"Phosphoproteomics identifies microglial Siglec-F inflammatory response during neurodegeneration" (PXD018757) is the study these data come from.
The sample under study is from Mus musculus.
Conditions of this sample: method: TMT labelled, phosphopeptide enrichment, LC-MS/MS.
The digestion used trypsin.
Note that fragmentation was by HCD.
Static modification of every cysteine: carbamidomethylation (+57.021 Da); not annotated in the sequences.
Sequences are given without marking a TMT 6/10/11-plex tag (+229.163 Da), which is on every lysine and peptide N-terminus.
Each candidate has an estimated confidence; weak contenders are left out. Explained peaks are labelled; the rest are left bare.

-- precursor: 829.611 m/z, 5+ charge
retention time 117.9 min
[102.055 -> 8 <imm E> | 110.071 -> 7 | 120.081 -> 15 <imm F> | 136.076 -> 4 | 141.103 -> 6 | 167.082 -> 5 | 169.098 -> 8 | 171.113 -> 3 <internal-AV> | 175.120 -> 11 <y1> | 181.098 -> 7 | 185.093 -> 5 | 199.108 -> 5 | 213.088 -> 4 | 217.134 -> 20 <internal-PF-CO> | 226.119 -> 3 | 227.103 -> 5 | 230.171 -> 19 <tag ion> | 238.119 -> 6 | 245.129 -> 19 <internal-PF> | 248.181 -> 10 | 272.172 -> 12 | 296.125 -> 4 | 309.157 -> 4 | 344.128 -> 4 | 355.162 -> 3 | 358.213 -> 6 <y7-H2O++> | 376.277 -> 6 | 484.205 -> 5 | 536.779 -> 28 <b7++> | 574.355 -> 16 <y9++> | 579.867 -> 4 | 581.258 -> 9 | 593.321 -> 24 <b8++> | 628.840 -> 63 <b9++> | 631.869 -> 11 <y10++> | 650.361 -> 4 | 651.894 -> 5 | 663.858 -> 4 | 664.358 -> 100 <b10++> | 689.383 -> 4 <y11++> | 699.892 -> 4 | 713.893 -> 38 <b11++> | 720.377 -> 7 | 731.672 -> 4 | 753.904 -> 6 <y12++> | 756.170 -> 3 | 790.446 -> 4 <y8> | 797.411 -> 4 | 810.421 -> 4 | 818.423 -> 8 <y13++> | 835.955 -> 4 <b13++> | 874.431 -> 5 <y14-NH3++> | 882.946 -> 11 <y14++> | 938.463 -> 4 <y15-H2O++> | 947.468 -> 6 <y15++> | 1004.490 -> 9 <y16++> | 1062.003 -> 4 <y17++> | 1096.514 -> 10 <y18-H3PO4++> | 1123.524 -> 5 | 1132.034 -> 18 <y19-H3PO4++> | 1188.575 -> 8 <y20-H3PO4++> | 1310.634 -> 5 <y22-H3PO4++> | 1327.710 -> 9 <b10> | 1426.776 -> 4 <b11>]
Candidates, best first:
1. IRAEEEDLAAVPFLAS[Phospho]DNEEEEDDKGSTGSLIR (0.99)
Modified residues: phosphorylation on S16
Monoisotopic mass: 4142.9939 Da
Intensity explained: 75%
Cleavages seen: 17 of 32
Measured neutral mass: 4143.019 Da
Residues the ladder does not order: I1-D7, P12-F13, L14-S16, G26-I32